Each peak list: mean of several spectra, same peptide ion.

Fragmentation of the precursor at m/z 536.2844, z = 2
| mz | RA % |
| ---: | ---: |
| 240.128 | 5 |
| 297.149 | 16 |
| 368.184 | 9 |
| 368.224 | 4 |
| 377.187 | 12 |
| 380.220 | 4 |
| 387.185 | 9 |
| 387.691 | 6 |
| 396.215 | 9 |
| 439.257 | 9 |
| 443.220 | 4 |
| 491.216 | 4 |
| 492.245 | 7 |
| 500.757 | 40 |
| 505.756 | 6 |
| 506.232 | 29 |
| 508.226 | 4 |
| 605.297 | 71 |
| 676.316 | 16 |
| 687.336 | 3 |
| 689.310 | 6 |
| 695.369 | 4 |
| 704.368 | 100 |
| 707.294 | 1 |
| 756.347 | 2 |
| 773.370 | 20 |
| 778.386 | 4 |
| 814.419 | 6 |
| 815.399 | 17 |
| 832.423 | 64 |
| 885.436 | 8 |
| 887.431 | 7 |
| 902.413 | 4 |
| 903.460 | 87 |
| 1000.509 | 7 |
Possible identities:
- APAQVVEAMR, 0.99
Modifications: none | Chemical formula: C45H78N14O14S | Explained intensity: 82%
Identified fragments:
y6	704.368
y8	903.460
y5	605.297
y7	832.423
y9^2+	500.757
y4	506.232
y7-17	815.399
int(PAQ)	297.149
y3	377.187
b4	368.184
int(PAQV)	396.215
y8-18	885.436
y9	1000.509
y9-17^2+	492.245
y7-18	814.419
b3	240.128
b7	695.369
y8-18^2+	443.220
y6-17	687.336

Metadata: This one is from Zea mays. Ion dissociation was performed by CID.